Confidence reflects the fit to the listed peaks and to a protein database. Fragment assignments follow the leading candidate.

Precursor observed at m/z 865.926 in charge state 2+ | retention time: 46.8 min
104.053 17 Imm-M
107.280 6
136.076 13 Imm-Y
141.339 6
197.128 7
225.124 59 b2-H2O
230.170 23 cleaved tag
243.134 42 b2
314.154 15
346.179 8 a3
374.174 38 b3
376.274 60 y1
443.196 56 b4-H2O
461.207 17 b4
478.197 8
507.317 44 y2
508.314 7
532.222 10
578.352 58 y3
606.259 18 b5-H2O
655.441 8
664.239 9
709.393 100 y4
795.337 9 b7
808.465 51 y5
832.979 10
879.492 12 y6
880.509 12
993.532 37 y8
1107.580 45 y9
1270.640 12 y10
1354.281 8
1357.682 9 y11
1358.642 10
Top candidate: [+42.0106]-SIMSYNGGAVMAMK[+229.1629] [99%]
Mods: acetylation on the N-terminus and a TMT 6/10/11-plex tag on K14; Calculated monoisotopic mass: 1729.8404 Da; Observed mass: 1729.837 Da; Order not shown by the fragments: S1-I2

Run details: Sample from Mus musculus. Sample details: material: brain; tmt mix: wobbler and wild type; fraction: 12. Peptides were generated by digestion with trypsin. Tandem mass spectra were obtained on Q Exactive.